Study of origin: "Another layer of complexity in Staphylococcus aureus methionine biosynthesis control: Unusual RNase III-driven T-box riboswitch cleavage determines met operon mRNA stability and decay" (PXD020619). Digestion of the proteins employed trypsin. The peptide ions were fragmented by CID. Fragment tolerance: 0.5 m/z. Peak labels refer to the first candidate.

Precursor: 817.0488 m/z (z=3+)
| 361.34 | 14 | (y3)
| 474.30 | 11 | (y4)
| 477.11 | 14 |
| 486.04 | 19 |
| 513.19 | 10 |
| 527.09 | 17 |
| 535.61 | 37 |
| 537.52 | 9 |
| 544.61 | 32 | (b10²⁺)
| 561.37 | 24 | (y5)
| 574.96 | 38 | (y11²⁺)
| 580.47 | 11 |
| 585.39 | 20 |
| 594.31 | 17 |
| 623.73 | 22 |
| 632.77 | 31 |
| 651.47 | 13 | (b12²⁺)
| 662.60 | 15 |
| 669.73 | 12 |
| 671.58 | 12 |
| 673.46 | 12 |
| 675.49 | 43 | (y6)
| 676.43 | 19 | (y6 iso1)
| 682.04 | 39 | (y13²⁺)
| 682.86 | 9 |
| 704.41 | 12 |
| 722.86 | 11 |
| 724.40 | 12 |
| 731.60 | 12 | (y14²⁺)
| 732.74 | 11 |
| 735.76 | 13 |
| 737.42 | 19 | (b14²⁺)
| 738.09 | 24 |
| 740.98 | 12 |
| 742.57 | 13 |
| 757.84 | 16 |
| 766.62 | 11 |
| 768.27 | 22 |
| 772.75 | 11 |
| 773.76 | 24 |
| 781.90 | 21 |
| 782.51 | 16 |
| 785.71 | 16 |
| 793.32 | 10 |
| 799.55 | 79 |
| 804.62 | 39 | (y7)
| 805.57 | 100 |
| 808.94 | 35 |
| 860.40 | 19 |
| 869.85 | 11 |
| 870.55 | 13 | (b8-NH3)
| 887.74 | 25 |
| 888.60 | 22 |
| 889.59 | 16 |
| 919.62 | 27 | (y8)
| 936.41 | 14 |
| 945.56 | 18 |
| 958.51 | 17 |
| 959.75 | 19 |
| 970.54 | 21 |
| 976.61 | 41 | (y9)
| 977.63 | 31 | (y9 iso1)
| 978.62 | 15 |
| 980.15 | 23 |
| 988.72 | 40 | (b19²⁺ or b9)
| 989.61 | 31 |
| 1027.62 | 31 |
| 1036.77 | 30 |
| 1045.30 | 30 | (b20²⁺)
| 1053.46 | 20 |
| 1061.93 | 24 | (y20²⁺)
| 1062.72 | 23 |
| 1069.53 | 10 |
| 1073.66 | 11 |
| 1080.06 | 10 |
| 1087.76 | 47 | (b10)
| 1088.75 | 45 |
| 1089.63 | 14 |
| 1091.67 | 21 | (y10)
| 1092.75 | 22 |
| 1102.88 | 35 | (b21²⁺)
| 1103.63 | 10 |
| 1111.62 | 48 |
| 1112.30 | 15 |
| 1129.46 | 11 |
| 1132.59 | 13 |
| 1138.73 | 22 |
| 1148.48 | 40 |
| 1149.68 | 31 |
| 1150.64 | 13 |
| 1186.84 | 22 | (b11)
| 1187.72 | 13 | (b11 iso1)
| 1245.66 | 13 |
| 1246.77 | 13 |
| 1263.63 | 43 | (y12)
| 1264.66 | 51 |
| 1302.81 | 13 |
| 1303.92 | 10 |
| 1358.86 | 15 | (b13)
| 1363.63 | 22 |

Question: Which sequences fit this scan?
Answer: VEVTKDNTTVVDGDGDENSIDAR (confidence 0.99)